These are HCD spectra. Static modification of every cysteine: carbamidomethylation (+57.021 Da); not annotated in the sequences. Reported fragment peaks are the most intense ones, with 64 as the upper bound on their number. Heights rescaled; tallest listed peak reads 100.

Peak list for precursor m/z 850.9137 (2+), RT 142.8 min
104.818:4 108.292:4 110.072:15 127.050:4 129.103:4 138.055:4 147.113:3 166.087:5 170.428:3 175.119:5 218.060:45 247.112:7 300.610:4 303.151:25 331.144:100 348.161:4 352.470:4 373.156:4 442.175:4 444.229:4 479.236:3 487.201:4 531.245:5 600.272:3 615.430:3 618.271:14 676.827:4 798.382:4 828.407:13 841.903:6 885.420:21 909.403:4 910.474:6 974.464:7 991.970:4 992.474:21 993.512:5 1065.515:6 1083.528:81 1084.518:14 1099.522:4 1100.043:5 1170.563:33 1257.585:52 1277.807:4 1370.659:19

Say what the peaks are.
110.07	immonium H
129.10	y1-H2O+
147.11	y1+
218.06	b2+
303.15	a3+
331.14	b3+
444.23	b4+
600.27	b6-H2O+
618.27	y5+
676.83	y13-H2O++
798.38	b8-H2O+
828.41	y7+
841.90	precursor-H2O++
885.42	y8+
1065.52	y10-H2O+
1083.53	y10+
1170.56	b12+
1257.59	y12+
1370.66	y13+

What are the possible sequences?
CGLLSSPTGPLSSCHK [99%]